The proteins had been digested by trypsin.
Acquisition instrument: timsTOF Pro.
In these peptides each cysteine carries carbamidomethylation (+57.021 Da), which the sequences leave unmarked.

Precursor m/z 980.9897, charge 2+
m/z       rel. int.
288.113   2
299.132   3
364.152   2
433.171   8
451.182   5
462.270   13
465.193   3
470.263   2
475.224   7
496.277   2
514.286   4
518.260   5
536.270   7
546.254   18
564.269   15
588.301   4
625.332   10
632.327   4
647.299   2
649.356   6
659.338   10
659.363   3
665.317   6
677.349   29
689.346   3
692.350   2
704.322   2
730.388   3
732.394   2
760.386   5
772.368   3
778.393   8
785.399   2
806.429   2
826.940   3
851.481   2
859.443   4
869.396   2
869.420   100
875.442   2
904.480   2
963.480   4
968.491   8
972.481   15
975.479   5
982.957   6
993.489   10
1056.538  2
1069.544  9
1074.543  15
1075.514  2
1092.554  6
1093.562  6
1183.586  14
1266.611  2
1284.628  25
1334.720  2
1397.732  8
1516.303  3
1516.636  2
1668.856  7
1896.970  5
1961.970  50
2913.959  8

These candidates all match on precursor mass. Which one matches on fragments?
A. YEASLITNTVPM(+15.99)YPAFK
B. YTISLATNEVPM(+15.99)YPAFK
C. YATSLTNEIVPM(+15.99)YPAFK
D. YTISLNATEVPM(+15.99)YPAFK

A

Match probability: 0.99
Fragment annotation: y7 at 869.42 | b6 at 677.35 | y11 at 1284.63 | b5-H2O at 546.25 | b5 at 564.27 | precursor-NH3++ at 972.48 | b10-H2O at 1074.54 | y10 at 1183.59 | y4 at 462.27 | y5 at 625.33 | b9 at 993.49 | b6-H2O at 659.34 | y9 at 1069.54 | y8 at 968.49 | b7 at 778.39 | b4-H2O at 433.17 | y12 at 1397.73 | a5 at 536.27 | y15 at 1668.86 | b10 isotope at 1093.56 | a6 at 649.36 | b10 at 1092.55 | b7-H2O at 760.39 | b4 at 451.18 | b9-H2O at 975.48 | y6 at 772.37 | b3 at 364.15 | y11-H2O at 1266.61 | b10-NH3 at 1075.51